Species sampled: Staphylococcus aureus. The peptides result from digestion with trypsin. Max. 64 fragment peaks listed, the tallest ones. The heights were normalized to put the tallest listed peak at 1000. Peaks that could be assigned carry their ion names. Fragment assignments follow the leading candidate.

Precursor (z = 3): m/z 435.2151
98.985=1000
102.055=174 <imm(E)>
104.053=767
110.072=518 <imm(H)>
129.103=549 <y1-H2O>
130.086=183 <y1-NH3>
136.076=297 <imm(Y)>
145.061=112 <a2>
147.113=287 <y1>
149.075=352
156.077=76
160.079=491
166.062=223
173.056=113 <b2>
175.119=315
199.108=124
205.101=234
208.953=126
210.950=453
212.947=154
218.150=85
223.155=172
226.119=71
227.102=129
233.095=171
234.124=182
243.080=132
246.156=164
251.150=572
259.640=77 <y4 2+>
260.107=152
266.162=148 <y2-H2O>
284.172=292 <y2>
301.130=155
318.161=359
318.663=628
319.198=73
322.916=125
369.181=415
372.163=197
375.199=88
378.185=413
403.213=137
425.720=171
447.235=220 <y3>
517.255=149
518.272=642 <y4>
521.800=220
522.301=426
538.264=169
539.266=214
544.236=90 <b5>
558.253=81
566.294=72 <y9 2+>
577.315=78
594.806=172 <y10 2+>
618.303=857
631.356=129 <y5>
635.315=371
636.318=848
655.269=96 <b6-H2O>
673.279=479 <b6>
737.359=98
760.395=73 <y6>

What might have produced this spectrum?
#1 N(deam)GNKEEIAYHK | 99%

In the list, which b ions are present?
b2, b5 and b6.

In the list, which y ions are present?
y1, y2, y3, y4, y5, y6, y9 and y10.